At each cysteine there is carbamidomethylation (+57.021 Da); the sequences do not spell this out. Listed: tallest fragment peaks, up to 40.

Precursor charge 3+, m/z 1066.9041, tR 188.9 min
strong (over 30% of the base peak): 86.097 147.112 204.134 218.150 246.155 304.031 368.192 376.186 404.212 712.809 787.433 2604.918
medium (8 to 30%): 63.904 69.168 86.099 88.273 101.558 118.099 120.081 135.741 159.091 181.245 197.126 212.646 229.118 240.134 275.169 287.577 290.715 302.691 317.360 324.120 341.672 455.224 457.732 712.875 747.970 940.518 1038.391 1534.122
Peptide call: DLFVQALNEIEIPAAQSTAVSTIQAALDAAK (60%); alternatively another sequence or form (40%)
Assignments: 86.097 = imm L/I, 120.081 = imm F, 147.112 = y1, 218.150 = y2, 229.118 = b2, 240.134 = int PAA, 368.192 = int PAAQ, 376.186 = b3, 404.212 = y4, 455.224 = int PAAQS, 787.433 = b7

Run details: Sample organism: Cryptococcus neoformans VNI. Sample conditions: strain: clinical isolate 2807 (VNI); material: cytoplasmic protein extract of yeast cells; medium: minimal medium. The protease used was trypsin. The mass spectrometer used for acquisition was Q Exactive HF.